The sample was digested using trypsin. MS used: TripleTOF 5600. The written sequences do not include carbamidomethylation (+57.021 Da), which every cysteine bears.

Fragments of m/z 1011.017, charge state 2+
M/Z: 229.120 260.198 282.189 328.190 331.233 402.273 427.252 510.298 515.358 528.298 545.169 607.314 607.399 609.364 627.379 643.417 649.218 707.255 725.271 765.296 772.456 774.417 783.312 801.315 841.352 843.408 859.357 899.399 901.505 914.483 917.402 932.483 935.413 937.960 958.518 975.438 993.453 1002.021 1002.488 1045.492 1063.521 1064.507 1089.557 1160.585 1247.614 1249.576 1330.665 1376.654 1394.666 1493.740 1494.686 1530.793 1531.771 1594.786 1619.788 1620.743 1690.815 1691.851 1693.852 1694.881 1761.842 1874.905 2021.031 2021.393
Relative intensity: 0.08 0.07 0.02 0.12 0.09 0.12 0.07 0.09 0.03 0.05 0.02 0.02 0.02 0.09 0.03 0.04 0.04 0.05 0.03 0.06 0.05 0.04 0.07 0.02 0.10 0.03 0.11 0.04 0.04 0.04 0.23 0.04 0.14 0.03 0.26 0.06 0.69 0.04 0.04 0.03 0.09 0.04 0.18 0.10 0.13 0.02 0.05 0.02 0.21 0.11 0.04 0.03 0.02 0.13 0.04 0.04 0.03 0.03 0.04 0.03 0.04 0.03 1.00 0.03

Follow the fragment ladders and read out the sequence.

With a charge of 2+, the precursor at m/z 1011.017 amounts to 2020.019 Da as a neutral molecule.

The y ions, taken from the C-terminus, build up from water plus a proton (19.018):
y2 260.198: +241.180 = a gap (could be K + L/I, in either order)
y3 331.233: +71.035 = A
y4 402.273: +71.040 = A
y5 515.358: +113.085 = L/I
y6 643.417: +128.059 = Q
y7 772.456: +129.039 = E
y8 901.505: +129.049 = E
y9 958.518: +57.013 = G
y10 1089.557: +131.039 = M
y11 1160.585: +71.028 = A
y12 1247.614: +87.029 = S
y13 1394.666: +147.052 = M(+15.99)
y14 1493.740: +99.074 = V
y15 1594.786: +101.046 = T
y16 1693.852: +99.066 = V
Delta (MH+ - last y): 327.17 = an unread stretch

b ladder, read from the N-terminal end, beginning with a proton (1.007):
b2 229.120: +228.113 = a gap (could be D + L/I, or E + V, or M + P, in either order)
b3 328.190: +99.070 = V
b4 427.252: +99.062 = V
b5 528.298: +101.046 = T
b6 627.379: +99.081 = V
b7 774.417: +147.038 = M(+15.99)
b9 932.483: +158.066 = a gap (could be A + S, or G + T, in either order)
b10 1063.521: +131.038 = M
b12 1249.576: +186.055 = a gap (could be A + D, or E + G, in either order)
b(n) 1690.815: +441.239 = an unread stretch
b(n) 1761.842: +71.027 = A
Interval from the last b ion to the full peptide (MH+ less H2O): 241.17 = a gap (could be K + L/I, in either order)

What the steps support is {228.113}VVTVM[Oxidation]SAMGEEQLAA{241.180}; they leave the rest open. Each L may be isoleucine.

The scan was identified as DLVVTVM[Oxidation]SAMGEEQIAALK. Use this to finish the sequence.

DL accounts for the 228.113 gap (calc. 228.111).
LK accounts for the 241.180 gap (calc. 241.179).
The whole peptide comes to 2020.022 Da, against 2020.019 measured.

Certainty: very strong, 99%
Assignments: y2 at 260.20 | y3 at 331.23 | y4 at 402.27 | y5 at 515.36 | y6 at 643.42 | y7 at 772.46 | y8 at 901.51 | y9 at 958.52 | y10 at 1089.56 | y11 at 1160.59 | y12 at 1247.61 | y13 at 1394.67 | y14 at 1493.74 | y15 at 1594.79 | y16 at 1693.85 | b2 at 229.12 | b3 at 328.19 | b4 at 427.25 | b5 at 528.30 | b6 at 627.38 | b7 at 774.42 | b9 at 932.48 | b10 at 1063.52 | b12 at 1249.58 | b15 at 1619.79 | b16 at 1690.82 | b17 at 1761.84 | b18 at 1874.91 | y13-CH4SO at 1330.67 | y13-H2O at 1376.65 | y15-CH4SO at 1530.79 | b5-H2O at 510.30 | b6-H2O at 609.36 | b9-H2O at 914.48 | b10-H2O at 1045.49 | precursor-H2O^2 at 1002.02 | precursor-NH3^2 at 1002.49 | precursor at 2021.03